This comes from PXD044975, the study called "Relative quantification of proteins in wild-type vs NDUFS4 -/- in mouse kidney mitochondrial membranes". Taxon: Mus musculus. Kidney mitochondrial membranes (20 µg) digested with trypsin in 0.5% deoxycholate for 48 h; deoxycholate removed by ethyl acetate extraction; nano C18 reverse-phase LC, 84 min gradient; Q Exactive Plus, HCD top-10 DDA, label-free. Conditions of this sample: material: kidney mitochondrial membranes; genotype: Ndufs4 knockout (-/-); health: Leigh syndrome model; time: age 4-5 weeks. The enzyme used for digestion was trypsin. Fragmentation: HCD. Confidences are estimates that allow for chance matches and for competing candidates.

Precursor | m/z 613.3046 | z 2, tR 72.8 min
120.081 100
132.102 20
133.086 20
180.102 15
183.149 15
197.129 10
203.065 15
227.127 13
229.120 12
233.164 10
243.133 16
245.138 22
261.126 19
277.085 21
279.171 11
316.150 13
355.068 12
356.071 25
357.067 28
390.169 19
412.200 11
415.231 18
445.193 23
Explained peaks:
y1	132.102
y2	279.171
b2	203.065
b3	316.150
b4	445.193
LM[Oxidation]E internal	390.169
F immonium	120.081
Candidate: SDIEILM[Oxidation]EFL
Assignment confidence: 99%
Chemical formula: C55H88N10O19S
Calculated monoisotopic mass: 1224.5948 Da
Precursor error: -0.1 ppm
Intensity explained: 43%
Bond coverage: 5 of 9
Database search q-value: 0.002
Protein: Cytochrome b-c1 complex subunit 2, mitochondrial (Uqcrc2, Q9DB77)
Location: 128-137
Organism: Mus musculus
Cleavage: one end was not made by the enzyme
Order not shown by the fragments: S1-D2, I5-E8